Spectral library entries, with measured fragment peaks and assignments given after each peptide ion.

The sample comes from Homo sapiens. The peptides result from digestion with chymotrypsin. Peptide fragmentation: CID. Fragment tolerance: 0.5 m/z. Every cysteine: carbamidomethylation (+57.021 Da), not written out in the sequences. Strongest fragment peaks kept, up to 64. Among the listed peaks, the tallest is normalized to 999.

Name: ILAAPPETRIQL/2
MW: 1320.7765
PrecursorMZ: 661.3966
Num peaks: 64
199.26 29 a2
225.24 21
227.18 63 b2
256.20 52
263.14 78
270.18 57 a3
271.20 50
292.12 20
293.11 19
298.25 121 b3
299.27 16
324.25 19
339.22 52
340.24 62
341.29 139 a4
342.28 75
357.25 18
358.21 22
369.24 256 b4
370.25 125
391.20 32
392.16 51
411.26 21
412.14 17
426.23 27
428.46 23
429.25 42
438.27 62 a5
439.28 103
456.30 73
457.34 155
466.32 20 b5
477.41 831 y8(2+)
512.92 97 y9(2+)
526.30 33
548.38 77 y10(2+)
596.00 235 b11(2+) or y11-H2O(2+)
597.12 20
604.85 29 y11(2+)
615.49 17
625.41 43
630.39 20 y5
643.35 103
652.26 49
652.93 44
760.60 17
778.65 85
779.51 17
815.86 18
822.43 35
851.15 77
852.02 22
856.49 66 y7
857.47 18 y7 isotope
860.18 405
861.03 117
953.53 999 y8
954.54 320 y8 isotope
1024.60 69 y9
1025.62 15 y9 isotope
1062.65 55 b10
1063.59 22 b10 isotope
1095.57 100 y10
1096.56 44 y10 isotope
Estimated probability: 99%

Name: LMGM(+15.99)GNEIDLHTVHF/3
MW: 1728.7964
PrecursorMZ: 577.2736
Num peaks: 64
169.17 40
217.16 55 a2
245.14 33 b2
355.17 59
356.24 21
377.32 57
390.34 18
399.17 28
399.90 33
434.97 25 y7(2+)
470.36 18
471.39 25
483.89 18
491.43 24 y8(2+)
494.47 34
495.87 19
502.41 26
503.36 35 y4
511.53 55
522.34 44
528.30 37
533.45 29
539.72 92 y14(3+)
541.49 25
544.30 28
550.28 20
552.26 37
553.32 22
554.33 20
556.00 70 y9(2+)
556.97 18
559.24 115
560.28 21
561.37 21
564.97 23
565.72 103
568.02 325
568.86 55
601.30 40
602.23 26
640.27 22 y5
641.43 85 y11(2+)
660.91 37
670.14 19
694.01 19
711.50 62
714.99 52
734.49 79
743.57 999 y13(2+)
758.64 24
764.22 26
765.09 21
782.96 72 b14(2+)
797.52 45
798.51 66
799.57 34
809.05 149 y14(2+)
816.08 19
868.38 21 y7
892.39 37
893.39 25
977.39 24 b9
1021.40 23
1022.43 20
Estimated probability: 99%

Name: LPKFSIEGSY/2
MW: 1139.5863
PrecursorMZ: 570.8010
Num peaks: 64
182.11 206 y1
211.18 49 b2
269.13 119 y2
308.15 50 y3-H2O
326.17 104 y3
339.21 97 b3
427.34 58
437.11 82
454.22 61
455.25 136 y4
456.40 52 y4 isotope
457.40 105
466.26 104
471.31 162
472.14 175
480.45 149 b9(2+)
483.67 143
485.36 69
486.29 83 b4
496.35 66
505.23 121
505.93 62
509.13 64
514.38 999 y9(2+)
519.42 52
533.35 192
537.19 201
543.91 52
547.88 134
552.59 135
553.33 119
555.54 85
558.46 50
559.38 60
561.92 948 parent-H2O(2+)
655.50 53
660.00 65
668.28 103
671.11 78
672.22 58
685.22 60
686.42 344 b6
687.44 84 b6 isotope
704.68 86
716.61 72
717.48 84
739.31 73
740.29 58
759.42 76
763.11 92
802.36 185 y7
803.46 53 y7 isotope
815.46 508 b7
816.50 115 b7 isotope
828.34 61
846.44 79
872.47 239 b8
930.42 261 y8
931.39 83 y8 isotope
941.50 53 b9-H2O
959.53 398 b9
960.48 165 b9 isotope
1027.53 236 y9
1028.55 57 y9 isotope
Estimated probability: 99%

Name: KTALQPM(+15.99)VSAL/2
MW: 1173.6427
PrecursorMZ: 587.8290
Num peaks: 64
203.22 49 y2
245.18 15
290.17 94 y3
344.17 45
389.31 24 y4
414.38 296 b4
415.34 19 b4 isotope
431.20 17
443.50 25
455.22 21
457.46 109
463.95 33
472.26 40
477.94 64
484.36 20
486.92 167 b9(2+)
490.95 16
499.28 33
502.23 28
504.26 49
504.90 82
508.37 15
513.29 818 b10-H2O(2+)
513.91 168
514.56 31
522.39 834 b10(2+)
523.58 22
524.35 40 b5-H2O
525.30 162 b5-NH3
526.30 16 b5-NH3 isotope
541.47 22
542.37 866 b5
543.28 136 b5 isotope
554.43 40
555.74 27
564.80 32
569.23 16
570.06 51
578.89 326 parent-H2O(2+)
595.35 19
612.29 70
615.34 89 y6-H2O
630.30 23
633.34 999 y6
634.32 149 y6 isotope
682.41 27
704.39 15
743.36 22 y7-H2O
757.44 27
761.39 138 y7
762.37 22 y7 isotope
786.45 46 b7
874.47 33 y8
885.48 309 b8
886.47 88 b8 isotope
897.44 28
914.52 17
915.47 34
929.53 44
930.39 18
972.53 214 b9
973.47 60 b9 isotope
1028.57 15 y10-H2O
1043.55 120 b10
Estimated probability: 99%

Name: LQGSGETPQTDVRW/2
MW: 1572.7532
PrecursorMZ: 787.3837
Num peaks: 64
361.25 110 y2
460.33 257 y3
524.28 84
525.22 114
543.25 74
575.23 137 y4
576.64 100
577.43 96
630.91 107
637.35 90
638.31 126 y11(2+)
639.72 97
640.48 186
644.03 155
646.12 79
655.36 230 b7-H2O
656.34 164
657.57 88
664.94 183
666.94 152 y12(2+)
672.54 82
673.34 200 b7
674.33 60 b7 isotope
676.45 261
681.53 70
682.56 70
685.40 291 b13(2+)
686.41 70
687.68 168
696.65 570
697.48 76
706.48 88
707.36 68
711.63 69
713.53 62
721.14 63
722.03 109 y13-H2O(2+)
730.76 124 y13(2+)
741.53 63
743.55 101
744.43 115
751.57 66
761.10 101
769.27 374
770.05 256
775.24 73
778.33 408 parent-H2O(2+)
779.07 150
860.97 386
898.42 64 b9
901.47 999 y7
902.47 146 y7 isotope
981.30 73
1002.46 361 y8
1003.46 84 y8 isotope
1058.55 75
1059.50 87
1114.52 232 b11
1188.55 127 y10
1213.59 108 b12
1275.66 70 y11
1332.62 347 y12
1333.66 94 y12 isotope
1344.64 124
Estimated probability: 99%